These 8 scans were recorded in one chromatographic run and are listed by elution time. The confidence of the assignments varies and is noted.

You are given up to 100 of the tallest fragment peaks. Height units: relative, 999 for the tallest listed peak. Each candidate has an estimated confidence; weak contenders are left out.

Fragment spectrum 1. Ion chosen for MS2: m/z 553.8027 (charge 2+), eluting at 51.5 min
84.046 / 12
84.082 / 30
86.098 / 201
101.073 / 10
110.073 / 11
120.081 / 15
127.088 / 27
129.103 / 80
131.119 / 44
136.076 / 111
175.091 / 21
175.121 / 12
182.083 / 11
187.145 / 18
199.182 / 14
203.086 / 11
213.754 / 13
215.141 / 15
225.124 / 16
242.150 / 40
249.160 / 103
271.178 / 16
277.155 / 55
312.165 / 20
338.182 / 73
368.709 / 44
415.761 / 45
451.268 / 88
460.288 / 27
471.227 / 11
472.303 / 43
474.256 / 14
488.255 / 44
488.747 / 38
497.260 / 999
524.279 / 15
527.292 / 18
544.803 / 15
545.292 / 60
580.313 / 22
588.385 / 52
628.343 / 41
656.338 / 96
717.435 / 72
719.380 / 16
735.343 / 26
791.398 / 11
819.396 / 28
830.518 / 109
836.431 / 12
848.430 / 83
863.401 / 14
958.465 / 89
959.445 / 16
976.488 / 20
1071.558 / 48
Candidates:
  LQEREYRL - confident, 99%
Mods: none | Calculated monoisotopic mass: 1105.5880 Da | Precursor error: +2.6 ppm | Share of listed intensity explained: 62% | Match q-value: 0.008 | Stretches of unproven order: none
Interpreted peaks:
| m/z | ion |
|---|---|
| 84.046 | immonium E-H2O |
| 86.098 | immonium L/I |
| 136.076 | immonium Y |
| 225.124 | b2-NH3 |
| 242.150 | b2 |
| 271.178 | y2-NH3 |
| 368.709 | y5²⁺ |
| 451.268 | y3 |
| 488.255 | b7²⁺ |
| 488.747 | y7-NH3²⁺ |
| 497.260 | y7²⁺ |
| 527.292 | b4 |
| 545.292 | parent-NH3²⁺ |
| 580.313 | y4 |
| 628.343 | a5 |
| 656.338 | b5 |
| 719.380 | y5-NH3 |
| 819.396 | b6 |
| 848.430 | y6-NH3 |
| 976.488 | y7-NH3 |

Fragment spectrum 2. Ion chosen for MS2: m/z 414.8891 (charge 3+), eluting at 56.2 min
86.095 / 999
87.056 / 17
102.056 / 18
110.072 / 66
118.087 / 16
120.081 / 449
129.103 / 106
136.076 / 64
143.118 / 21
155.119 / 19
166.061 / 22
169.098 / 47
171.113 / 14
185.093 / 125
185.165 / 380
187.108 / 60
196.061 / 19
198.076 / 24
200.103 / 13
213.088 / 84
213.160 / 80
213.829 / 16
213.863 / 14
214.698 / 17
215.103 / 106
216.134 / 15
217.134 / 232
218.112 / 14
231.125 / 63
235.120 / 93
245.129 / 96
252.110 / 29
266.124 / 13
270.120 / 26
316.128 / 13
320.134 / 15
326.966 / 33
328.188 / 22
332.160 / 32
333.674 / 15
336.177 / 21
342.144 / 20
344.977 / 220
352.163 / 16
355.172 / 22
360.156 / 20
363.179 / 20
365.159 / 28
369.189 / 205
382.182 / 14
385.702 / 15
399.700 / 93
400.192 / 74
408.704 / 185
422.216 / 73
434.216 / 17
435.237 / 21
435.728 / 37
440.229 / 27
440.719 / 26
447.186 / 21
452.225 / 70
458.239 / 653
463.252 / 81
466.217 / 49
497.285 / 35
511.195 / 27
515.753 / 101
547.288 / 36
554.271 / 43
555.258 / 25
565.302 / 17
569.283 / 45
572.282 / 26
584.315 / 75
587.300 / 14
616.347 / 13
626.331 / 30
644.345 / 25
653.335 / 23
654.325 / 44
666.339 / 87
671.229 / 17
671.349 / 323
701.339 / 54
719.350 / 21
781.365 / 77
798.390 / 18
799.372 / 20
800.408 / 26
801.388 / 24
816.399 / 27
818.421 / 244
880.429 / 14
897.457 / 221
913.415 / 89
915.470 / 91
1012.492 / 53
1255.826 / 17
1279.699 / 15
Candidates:
  IVDPFSSKHNV - confident, 99%
Mods: none | Calculated monoisotopic mass: 1241.6404 Da | Precursor error: +4.0 ppm | Share of listed intensity explained: 66% | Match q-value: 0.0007 | Stretches of unproven order: I1-V2, H9-N10
Interpreted peaks:
| m/z | ion |
|---|---|
| 86.095 | immonium L/I |
| 87.056 | immonium N |
| 110.072 | immonium H |
| 118.087 | y1 |
| 120.081 | immonium F |
| 185.093 | internal-DP-CO |
| 185.165 | a2 |
| 213.088 | internal-DP |
| 213.160 | b2 |
| 215.103 | y2-NH3 |
| 216.134 | internal-SK |
| 217.134 | internal-PF-CO |
| 245.129 | internal-PF |
| 252.110 | internal-HN |
| 328.188 | b3 |
| 332.160 | internal-PFS |
| 336.177 | y6²⁺ |
| 352.163 | y3-NH3 |
| 360.156 | internal-DPF |
| 369.189 | y3 |
| 440.229 | internal-SSKH |
| 447.186 | internal-DPFS |
| 458.239 | y8²⁺ |
| 497.285 | y4 |
| 515.753 | y9²⁺ |
| 547.288 | internal-PFSSK |
| 584.315 | y5 |
| 653.335 | y6-H2O |
| 654.325 | y6-NH3 |
| 671.349 | y6 |
| 800.408 | y7-H2O |
| 801.388 | y7-NH3 |
| 818.421 | y7 |
| 897.457 | y8-H2O |
| 915.470 | y8 |
| 1012.492 | y9-H2O |

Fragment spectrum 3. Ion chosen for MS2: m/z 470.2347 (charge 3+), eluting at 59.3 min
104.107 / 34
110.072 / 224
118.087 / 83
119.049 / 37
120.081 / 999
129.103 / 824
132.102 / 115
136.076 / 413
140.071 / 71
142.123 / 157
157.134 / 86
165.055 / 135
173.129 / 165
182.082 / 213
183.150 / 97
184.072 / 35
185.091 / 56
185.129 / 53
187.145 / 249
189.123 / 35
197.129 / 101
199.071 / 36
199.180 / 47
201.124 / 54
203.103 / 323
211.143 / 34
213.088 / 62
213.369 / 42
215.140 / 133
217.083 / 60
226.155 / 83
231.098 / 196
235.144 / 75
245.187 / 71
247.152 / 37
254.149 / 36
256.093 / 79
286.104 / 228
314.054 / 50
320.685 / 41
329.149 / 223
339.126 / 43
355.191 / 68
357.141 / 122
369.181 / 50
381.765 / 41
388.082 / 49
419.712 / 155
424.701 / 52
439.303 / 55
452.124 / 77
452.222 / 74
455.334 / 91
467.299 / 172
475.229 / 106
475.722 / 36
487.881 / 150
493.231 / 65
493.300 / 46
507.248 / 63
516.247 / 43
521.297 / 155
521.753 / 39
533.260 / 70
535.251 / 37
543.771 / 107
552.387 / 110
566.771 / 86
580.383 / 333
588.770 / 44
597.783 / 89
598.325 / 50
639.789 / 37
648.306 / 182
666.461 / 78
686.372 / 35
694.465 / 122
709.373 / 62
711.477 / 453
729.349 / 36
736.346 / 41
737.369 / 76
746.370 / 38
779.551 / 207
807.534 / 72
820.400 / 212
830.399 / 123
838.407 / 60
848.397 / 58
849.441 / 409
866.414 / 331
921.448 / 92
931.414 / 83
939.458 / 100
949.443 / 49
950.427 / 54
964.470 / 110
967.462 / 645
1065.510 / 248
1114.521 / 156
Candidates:
  ITETDLRNHFY - confident, 99%
Mods: none | Calculated monoisotopic mass: 1407.6783 Da | Precursor error: +2.8 ppm | Share of listed intensity explained: 30% | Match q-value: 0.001 | Stretches of unproven order: R7-H9
Interpreted peaks:
| m/z | ion |
|---|---|
| 110.072 | immonium H |
| 120.081 | immonium F |
| 136.076 | immonium Y |
| 182.082 | y1 |
| 187.145 | a2 |
| 197.129 | b2-H2O |
| 215.140 | b2 |
| 329.149 | y2 |
| 521.297 | internal-LRNH |
| 533.260 | y8²⁺ |
| 588.770 | y9-H2O²⁺ |
| 597.783 | y9²⁺ |
| 639.789 | y10-NH3²⁺ |
| 648.306 | y10²⁺ |
| 736.346 | y5 |
| 849.441 | y6 |
| 964.470 | y7 |
| 1065.510 | y8 |

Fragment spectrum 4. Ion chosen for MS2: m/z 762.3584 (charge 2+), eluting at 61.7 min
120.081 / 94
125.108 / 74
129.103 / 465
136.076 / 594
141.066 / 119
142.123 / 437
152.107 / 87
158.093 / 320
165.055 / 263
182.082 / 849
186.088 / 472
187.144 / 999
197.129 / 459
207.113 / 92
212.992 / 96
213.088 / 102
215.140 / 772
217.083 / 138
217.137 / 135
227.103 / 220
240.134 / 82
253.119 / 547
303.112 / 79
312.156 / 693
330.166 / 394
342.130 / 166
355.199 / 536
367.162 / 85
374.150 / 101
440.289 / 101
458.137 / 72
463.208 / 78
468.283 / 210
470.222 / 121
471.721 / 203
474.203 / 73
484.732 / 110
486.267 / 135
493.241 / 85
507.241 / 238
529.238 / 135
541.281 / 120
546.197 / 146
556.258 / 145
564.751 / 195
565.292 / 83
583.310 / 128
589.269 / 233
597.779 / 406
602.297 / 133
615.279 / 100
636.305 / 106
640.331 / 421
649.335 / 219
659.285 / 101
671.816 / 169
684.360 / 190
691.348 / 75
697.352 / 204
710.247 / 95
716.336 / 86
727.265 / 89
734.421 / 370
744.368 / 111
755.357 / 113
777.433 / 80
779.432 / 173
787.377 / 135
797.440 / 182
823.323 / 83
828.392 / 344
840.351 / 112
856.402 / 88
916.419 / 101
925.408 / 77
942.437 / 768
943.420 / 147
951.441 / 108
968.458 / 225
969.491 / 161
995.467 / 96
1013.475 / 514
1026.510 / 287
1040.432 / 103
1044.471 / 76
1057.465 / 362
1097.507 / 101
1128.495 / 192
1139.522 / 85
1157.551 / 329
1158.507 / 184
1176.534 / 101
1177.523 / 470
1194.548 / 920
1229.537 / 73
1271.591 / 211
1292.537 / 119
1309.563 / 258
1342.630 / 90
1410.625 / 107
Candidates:
  ITDPEKIGDGMNAY - confident, 99%
Mods: none | Calculated monoisotopic mass: 1522.6974 Da | Precursor error: +3.2 ppm | Share of listed intensity explained: 62% | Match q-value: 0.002 | Stretches of unproven order: G8-D9
Interpreted peaks:
| m/z | ion |
|---|---|
| 136.076 | immonium Y |
| 158.093 | internal-NA-CO |
| 182.082 | y1 |
| 186.088 | internal-NA |
| 187.144 | a2 |
| 197.129 | b2-H2O |
| 213.088 | internal-DP |
| 215.140 | b2 |
| 217.083 | internal-TD |
| 227.103 | internal-PE |
| 253.119 | y2 |
| 303.112 | internal-GMN |
| 312.156 | b3-H2O |
| 330.166 | b3 |
| 342.130 | internal-DPE |
| 355.199 | internal-PEK |
| 367.162 | y3 |
| 374.150 | internal-GMNA |
| 468.283 | internal-PEKI |
| 470.222 | internal-DPEK |
| 484.732 | y9²⁺ |
| 556.258 | b5 |
| 589.269 | y11-NH3²⁺ |
| 597.779 | y11²⁺ |
| 636.305 | b12²⁺ |
| 640.331 | internal-PEKIGD |
| 671.816 | b13²⁺ |
| 684.360 | b6 |
| 710.247 | y7-NH3 |
| 727.265 | y7 |
| 779.432 | b7-H2O |
| 797.440 | b7 |
| 823.323 | y8-NH3 |
| 840.351 | y8 |
| 951.441 | y9-NH3 |
| 968.458 | y9 |
| 969.491 | b9 |
| 1026.510 | b10 |
| 1097.507 | y10 |
| 1139.522 | b11-H2O |
| 1157.551 | b11 |
| 1176.534 | y11-H2O |
| 1177.523 | y11-NH3 |
| 1194.548 | y11 |
| 1271.591 | b12 |
| 1292.537 | y12-NH3 |
| 1309.563 | y12 |
| 1342.630 | b13 |
| 1410.625 | y13 |

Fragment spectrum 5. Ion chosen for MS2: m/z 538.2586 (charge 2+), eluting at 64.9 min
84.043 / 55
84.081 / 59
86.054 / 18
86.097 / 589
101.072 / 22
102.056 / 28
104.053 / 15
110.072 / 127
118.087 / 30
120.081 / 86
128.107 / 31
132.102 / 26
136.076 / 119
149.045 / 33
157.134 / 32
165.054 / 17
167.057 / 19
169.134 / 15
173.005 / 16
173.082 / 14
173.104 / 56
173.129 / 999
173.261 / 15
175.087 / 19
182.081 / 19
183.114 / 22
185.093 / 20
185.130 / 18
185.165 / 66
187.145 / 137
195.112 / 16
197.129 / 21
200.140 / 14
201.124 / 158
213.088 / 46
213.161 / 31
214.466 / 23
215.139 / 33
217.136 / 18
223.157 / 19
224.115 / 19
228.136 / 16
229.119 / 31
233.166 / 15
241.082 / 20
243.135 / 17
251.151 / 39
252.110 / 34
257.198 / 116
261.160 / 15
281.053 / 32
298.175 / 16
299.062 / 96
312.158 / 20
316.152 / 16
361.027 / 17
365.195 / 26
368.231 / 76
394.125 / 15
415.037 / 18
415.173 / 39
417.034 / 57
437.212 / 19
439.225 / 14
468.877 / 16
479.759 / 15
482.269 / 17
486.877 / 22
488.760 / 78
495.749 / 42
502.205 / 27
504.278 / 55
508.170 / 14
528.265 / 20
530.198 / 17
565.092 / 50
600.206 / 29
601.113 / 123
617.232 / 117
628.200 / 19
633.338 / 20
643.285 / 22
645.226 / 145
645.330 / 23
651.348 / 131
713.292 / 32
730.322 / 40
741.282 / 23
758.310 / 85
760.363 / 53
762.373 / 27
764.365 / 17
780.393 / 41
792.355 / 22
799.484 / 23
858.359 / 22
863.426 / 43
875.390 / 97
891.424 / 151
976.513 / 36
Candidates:
  SLDDYNHLV - confident, 99%
Mods: none | Calculated monoisotopic mass: 1074.4982 Da | Precursor error: +4.1 ppm | Share of listed intensity explained: 47% | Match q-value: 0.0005 | Stretches of unproven order: S1-L2, H7-L8
Interpreted peaks:
| m/z | ion |
|---|---|
| 86.097 | immonium L/I |
| 110.072 | immonium H |
| 118.087 | y1 |
| 136.076 | immonium Y |
| 173.129 | a2 |
| 183.114 | b2-H2O |
| 201.124 | b2 |
| 213.161 | y2-H2O |
| 223.157 | internal-HL-CO |
| 224.115 | internal-NH-CO |
| 229.119 | internal-LD |
| 251.151 | internal-HL |
| 252.110 | internal-NH |
| 316.152 | b3 |
| 365.195 | internal-NHL |
| 368.231 | y3 |
| 394.125 | internal-DDY |
| 415.173 | internal-YNH |
| 482.269 | y4 |
| 508.170 | internal-DDYN |
| 530.198 | internal-DYNH |
| 645.330 | y5 |
| 760.363 | y6 |
| 858.359 | y7-NH3 |
| 875.390 | y7 |

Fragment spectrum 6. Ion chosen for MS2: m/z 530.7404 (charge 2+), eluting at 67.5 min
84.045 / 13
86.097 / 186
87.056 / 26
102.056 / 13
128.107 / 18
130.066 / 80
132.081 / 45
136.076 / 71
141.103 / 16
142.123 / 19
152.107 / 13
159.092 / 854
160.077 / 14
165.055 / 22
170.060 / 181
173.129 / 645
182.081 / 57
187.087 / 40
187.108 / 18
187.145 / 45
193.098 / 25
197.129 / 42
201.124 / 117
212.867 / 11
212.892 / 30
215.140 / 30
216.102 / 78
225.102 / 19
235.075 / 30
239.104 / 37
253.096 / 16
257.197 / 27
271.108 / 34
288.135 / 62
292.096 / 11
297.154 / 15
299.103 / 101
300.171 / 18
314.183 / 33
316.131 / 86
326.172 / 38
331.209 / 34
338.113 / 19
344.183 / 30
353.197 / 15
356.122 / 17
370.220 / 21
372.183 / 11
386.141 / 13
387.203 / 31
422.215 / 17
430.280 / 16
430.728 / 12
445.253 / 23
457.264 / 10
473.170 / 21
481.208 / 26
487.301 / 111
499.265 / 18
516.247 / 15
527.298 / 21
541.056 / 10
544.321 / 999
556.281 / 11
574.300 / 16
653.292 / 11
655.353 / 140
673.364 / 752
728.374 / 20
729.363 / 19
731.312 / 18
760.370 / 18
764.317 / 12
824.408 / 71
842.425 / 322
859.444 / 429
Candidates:
  LTEIMSM(ox)GY - probable, 90%
Mods: oxidation on M7 | Calculated monoisotopic mass: 1059.4617 Da | Precursor error: +4.3 ppm | Share of listed intensity explained: 9% | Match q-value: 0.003 | Stretches of unproven order: L1-T2
Interpreted peaks:
| m/z | ion |
|---|---|
| 84.045 | immonium E-H2O |
| 86.097 | immonium L/I |
| 102.056 | immonium E |
| 136.076 | immonium Y |
| 182.081 | y1 |
| 187.145 | a2 |
| 197.129 | b2-H2O |
| 215.140 | b2 |
| 239.104 | y2 |
| 326.172 | b3-H2O |
| 344.183 | b3 |
| 386.141 | y3 |
| 457.264 | b4 |
| 473.170 | y4 |
Probably co-isolated: SLWEGGVRGV (2+), giving b2 201.124, y3 331.209, b3 387.203, y4 430.280, y5 487.301, b4 516.247, y6 544.321, y7 673.364, b7 729.363, y8 859.444

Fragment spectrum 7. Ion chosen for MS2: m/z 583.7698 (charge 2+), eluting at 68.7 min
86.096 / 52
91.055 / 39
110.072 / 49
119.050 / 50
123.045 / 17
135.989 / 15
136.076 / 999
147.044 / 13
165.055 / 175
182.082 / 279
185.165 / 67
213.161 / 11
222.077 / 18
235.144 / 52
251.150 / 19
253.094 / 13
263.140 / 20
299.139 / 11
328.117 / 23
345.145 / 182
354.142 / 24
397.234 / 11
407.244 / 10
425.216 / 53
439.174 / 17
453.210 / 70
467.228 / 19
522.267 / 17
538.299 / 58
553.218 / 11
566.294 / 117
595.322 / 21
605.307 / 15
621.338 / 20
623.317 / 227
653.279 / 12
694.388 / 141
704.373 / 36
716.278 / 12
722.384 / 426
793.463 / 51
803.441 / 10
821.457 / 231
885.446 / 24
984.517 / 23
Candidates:
  VIDWHNYGY - possible, 45%
  SLSHLGESSSY - unlikely, 15%
More than one peptide fits the precursor and some of the fragments.
Interpreted peaks for the first candidate:
| m/z | ion |
|---|---|
| 86.096 | immonium L/I |
| 110.072 | immonium H |
| 136.076 | immonium Y |
| 182.082 | y1 |
| 185.165 | a2 |
| 213.161 | b2 |
| 439.174 | internal-DWH |
| 553.218 | internal-DWHN |
| 653.279 | y5 |

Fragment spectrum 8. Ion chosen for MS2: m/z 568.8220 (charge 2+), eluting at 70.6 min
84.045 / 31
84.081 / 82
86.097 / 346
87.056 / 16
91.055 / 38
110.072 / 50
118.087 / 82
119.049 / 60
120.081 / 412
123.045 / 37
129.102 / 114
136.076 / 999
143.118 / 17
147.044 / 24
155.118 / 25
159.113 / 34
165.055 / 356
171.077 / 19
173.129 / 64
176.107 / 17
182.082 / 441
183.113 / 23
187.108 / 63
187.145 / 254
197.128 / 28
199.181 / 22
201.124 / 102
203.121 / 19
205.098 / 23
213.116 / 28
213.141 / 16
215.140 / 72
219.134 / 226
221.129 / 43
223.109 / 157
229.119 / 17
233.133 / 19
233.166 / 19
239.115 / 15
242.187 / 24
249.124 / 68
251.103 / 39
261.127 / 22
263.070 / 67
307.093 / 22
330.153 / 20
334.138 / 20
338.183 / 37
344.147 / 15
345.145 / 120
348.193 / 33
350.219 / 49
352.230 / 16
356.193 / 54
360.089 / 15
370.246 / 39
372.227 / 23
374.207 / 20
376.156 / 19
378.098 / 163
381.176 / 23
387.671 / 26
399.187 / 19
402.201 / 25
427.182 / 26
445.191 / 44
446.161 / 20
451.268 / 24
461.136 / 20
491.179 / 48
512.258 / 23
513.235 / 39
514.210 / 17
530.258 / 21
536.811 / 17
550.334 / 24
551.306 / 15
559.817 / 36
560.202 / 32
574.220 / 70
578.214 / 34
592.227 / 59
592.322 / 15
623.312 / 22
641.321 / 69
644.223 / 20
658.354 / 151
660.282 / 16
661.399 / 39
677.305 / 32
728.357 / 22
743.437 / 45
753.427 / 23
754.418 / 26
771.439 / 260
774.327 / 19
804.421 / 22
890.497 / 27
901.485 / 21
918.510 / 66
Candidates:
  KLQSSNIFTV - confident, 99%
Mods: none | Calculated monoisotopic mass: 1135.6237 Da | Precursor error: +5.0 ppm | Share of listed intensity explained: 29% | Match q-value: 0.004 | Stretches of unproven order: K1-L2, S4-N6
Interpreted peaks:
| m/z | ion |
|---|---|
| 84.045 | immonium Q-NH3 |
| 84.081 | immonium K-NH3 |
| 86.097 | immonium L/I |
| 87.056 | immonium N |
| 118.087 | y1 |
| 120.081 | immonium F |
| 201.124 | y2-H2O |
| 219.134 | y2 |
| 242.187 | b2 |
| 348.193 | y3-H2O |
| 370.246 | b3 |
| 402.201 | internal-SSNI |
| 559.817 | parent-H2O²⁺ |
| 658.354 | b6 |
| 753.427 | b7-H2O |
| 754.418 | b7-NH3 |
| 771.439 | b7 |
| 901.485 | b8-NH3 |
| 918.510 | b8 |

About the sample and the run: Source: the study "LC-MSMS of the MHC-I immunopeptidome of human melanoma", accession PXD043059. Organism of origin: Homo sapiens. Conditions of this sample: extract: MHC class I immunoprecipitated peptides. No protease was added before measurement. Acquisition instrument: orbitrap.